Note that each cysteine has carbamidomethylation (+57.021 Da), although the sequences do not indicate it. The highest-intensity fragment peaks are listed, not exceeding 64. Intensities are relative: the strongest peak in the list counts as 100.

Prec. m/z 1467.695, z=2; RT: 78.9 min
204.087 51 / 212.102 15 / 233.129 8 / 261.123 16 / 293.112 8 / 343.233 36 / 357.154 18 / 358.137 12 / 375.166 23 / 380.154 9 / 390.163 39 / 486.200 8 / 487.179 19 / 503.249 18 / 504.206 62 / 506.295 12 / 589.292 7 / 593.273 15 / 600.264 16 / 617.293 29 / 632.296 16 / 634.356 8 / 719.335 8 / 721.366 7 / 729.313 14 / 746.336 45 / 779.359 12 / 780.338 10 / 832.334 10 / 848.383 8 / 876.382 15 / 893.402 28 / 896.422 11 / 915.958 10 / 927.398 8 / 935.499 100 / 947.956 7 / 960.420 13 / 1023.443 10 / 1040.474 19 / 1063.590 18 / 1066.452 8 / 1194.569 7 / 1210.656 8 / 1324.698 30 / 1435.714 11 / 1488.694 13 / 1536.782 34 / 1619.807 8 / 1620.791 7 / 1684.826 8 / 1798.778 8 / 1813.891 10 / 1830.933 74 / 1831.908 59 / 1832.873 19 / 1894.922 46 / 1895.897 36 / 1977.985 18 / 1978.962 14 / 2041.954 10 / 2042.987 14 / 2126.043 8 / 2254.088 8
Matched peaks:
m/z 212.102: b2
m/z 233.129: PY-CO internal
m/z 261.123: PY internal
m/z 293.112: YE internal
m/z 343.233: y3
m/z 357.154: b3-H2O
m/z 358.137: b3-NH3
m/z 375.166: b3
m/z 390.163: PYE internal
m/z 486.200: b4-H2O
m/z 487.179: b4-NH3
m/z 503.249: PYEI internal
m/z 504.206: b4
m/z 506.295: y4
m/z 593.273: PGFGAY internal
m/z 600.264: b5-NH3
m/z 617.293: b5
m/z 632.296: PYEIE internal
m/z 634.356: y6
m/z 729.313: b6-NH3
m/z 746.336: b6
m/z 779.359: PYEIEF internal
m/z 876.382: b7-NH3
m/z 893.402: b7
m/z 915.958: y17-CH4SO 2+
m/z 935.499: y9
m/z 947.956: y17 2+
m/z 1023.443: b8-NH3
m/z 1040.474: b8
m/z 1063.590: y10
m/z 1210.656: y11
m/z 1324.698: y12
m/z 1536.782: y14
m/z 1894.922: y17
m/z 1977.985: y18-CH4SO
m/z 2041.954: y18
m/z 2254.088: y20-CH4SO
Possible sequences:
#1 NPYEIEFFPNM(ox)PDNFKPGFGAYPVK | 99%
PTMs: oxidation on M11
Calculated mass: 2933.3735 Da
Share of listed intensity explained: 65%
Bond coverage: 15 of 24
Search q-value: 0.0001
Protein match: Uncharacterized protein (DPMN_108715, A0A9D4K9F4)
Species: Dreissena polymorpha
Neutral mass: 2933.375 Da

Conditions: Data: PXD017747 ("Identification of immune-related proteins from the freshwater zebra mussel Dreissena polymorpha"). The biological source of the sample is Dreissena polymorpha. The protease used was trypsin. Which instrument? Q Exactive HF.